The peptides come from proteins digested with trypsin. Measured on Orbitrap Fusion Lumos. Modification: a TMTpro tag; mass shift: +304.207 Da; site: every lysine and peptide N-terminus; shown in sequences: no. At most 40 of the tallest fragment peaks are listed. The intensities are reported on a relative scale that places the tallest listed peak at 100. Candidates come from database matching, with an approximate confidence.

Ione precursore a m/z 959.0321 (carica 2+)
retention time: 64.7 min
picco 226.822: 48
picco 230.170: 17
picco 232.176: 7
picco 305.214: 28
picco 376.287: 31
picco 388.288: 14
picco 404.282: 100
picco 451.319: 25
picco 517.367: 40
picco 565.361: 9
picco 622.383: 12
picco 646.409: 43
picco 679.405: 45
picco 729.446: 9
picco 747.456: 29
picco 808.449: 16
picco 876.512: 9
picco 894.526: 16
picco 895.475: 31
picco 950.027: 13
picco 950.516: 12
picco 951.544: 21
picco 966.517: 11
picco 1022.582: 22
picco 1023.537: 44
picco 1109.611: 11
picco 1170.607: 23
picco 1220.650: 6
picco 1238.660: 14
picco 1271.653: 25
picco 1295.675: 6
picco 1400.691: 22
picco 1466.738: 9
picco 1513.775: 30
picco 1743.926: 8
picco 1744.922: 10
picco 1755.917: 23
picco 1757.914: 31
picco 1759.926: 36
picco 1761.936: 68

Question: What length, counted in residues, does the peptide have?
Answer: The peptide is 13 residues long.

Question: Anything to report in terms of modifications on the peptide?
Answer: The answer is no.

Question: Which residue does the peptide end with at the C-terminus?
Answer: Lysine [K].

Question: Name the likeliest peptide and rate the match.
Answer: VIETFGASEGGNK, probability 0.99

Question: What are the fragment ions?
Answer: cleaved tag 305.214; a1 376.287; b1 404.282; y1 451.319; b2 517.367; y2 565.361; y3 622.383; b3 646.409; y4 679.405; b4-H2O 729.446; b4 747.456; y5 808.449; b5-H2O 876.512; b5 894.526; y6 895.475; prec-H2O(2+) 950.027; prec-NH3(2+) 950.516; b6 951.544; y7 966.517; b7 1022.582; y8 1023.537; b8 1109.611; y9 1170.607; b9-H2O 1220.650; b9 1238.660; y10 1271.653; b10 1295.675; y11 1400.691; b12 1466.738; y12 1513.775

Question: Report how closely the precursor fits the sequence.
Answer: That is an error of -0.2 ppm, since the calculated m/z is 959.0323.

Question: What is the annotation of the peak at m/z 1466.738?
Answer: For m/z 1466.738, the assignment is b12: the first 12 residues (VIETFGASEGGN), charge 1+.

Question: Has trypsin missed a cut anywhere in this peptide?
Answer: It has none.